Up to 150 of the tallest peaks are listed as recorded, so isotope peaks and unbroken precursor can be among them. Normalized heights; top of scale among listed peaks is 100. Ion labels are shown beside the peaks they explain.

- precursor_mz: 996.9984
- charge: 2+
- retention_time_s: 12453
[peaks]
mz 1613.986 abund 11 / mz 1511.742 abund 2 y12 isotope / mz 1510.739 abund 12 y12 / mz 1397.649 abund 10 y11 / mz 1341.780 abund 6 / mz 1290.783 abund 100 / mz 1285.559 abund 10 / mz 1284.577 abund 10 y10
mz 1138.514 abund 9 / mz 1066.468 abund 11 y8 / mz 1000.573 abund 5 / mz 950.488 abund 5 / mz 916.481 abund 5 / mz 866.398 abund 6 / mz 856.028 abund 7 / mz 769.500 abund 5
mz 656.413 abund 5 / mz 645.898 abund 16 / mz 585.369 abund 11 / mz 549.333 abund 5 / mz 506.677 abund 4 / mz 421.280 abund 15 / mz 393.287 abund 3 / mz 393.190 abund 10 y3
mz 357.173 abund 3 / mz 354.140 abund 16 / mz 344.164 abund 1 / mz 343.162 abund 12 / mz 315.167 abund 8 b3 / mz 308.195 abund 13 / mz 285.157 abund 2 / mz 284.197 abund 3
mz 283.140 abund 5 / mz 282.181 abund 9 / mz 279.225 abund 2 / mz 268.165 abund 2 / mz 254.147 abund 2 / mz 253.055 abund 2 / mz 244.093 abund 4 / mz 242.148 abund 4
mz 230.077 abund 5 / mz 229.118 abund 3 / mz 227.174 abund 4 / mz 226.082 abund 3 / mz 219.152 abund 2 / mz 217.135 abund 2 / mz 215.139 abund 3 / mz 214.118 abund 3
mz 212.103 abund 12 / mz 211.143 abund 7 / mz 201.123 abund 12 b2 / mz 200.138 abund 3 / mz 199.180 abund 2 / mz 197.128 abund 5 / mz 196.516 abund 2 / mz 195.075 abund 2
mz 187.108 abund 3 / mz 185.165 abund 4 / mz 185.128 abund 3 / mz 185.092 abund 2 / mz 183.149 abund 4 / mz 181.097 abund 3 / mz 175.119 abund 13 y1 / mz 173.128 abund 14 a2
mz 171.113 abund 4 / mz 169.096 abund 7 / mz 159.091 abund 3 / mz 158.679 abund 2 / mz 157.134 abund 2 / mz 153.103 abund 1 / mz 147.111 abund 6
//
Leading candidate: TVNPALLFAFTYFDMSR - 0.99
Precursor error: +0.4 ppm | Bonds covered: 8 of 16 | Protein's organism: Schistosoma mansoni | Neutral mass: 1991.982 Da | Order not shown by the fragments: T1-V2, P4-A5, F8-A9, F10-D14, M15-S16

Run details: Organism(s): Schistosoma mansoni. Protease for the digest: trypsin.